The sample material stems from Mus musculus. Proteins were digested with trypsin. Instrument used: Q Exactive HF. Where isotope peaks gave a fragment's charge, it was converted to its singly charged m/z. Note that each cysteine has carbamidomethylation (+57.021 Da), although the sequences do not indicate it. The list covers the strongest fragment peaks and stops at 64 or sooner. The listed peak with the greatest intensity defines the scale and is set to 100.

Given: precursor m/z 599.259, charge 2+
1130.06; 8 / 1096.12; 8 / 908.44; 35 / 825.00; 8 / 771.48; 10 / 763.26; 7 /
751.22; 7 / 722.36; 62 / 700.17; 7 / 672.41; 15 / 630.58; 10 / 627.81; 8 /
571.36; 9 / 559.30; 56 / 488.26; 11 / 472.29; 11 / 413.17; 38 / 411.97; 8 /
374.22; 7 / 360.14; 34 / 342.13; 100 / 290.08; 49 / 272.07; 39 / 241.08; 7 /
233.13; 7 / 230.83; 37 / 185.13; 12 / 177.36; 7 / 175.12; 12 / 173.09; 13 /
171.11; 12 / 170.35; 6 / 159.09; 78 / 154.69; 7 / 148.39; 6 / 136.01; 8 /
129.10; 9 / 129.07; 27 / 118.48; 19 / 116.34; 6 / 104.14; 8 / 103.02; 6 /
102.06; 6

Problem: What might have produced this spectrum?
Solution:
* ECWYANGAAR	99%

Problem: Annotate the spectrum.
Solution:
159.09  imm(W)
722.36  y7
559.30  y6
290.08  b2
272.07  b2-H2O
908.44  y8
129.07  GA internal
175.12  y1
488.26  y5
374.22  y4
102.06  a1

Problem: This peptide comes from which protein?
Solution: TGF-beta receptor type-1 (Tgfbr1, Q64729), residues 473 to 482 (other genes whose proteins hold it: 2).

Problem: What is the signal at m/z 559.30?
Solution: Assignment for m/z 559.30: y6, i.e. the last 6 residues (ANGAAR), charge 1+.